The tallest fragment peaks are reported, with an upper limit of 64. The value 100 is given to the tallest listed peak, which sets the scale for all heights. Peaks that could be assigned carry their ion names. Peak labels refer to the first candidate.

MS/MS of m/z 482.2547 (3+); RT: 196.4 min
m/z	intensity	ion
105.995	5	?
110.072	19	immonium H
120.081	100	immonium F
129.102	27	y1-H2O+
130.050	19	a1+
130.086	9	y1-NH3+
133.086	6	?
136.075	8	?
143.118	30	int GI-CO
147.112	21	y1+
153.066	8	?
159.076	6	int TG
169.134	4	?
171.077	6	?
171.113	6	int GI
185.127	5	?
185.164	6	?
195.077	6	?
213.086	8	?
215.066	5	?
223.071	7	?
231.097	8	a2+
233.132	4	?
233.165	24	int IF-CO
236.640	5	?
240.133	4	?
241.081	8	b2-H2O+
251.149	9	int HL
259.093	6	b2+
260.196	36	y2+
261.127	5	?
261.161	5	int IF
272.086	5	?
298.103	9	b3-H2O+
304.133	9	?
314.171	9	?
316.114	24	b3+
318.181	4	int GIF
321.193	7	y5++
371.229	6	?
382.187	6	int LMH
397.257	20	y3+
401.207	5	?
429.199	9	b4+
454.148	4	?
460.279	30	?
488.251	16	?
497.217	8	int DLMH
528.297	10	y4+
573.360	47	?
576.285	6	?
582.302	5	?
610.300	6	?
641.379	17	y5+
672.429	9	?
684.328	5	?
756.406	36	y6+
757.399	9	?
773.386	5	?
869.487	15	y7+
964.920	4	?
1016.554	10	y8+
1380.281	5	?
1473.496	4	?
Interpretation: [+42.0106]-DTGIFLDLMHLK [almost certain]
PTMs: acetylation on the N-terminus
Molecular formula: C66H105N15O19S
Bond coverage: 10 of 11
From protein: X-ray repair cross-complementing protein 6 (XRCC6, P12956)
Residues: 195-206
Taxon: Homo sapiens

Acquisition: Organism(s): Homo sapiens. Experimental condition: material: cultured cells; medium: RPMI 1640 with 10% fetal calf serum. The protease used was trypsin. Fragmentation mode: HCD.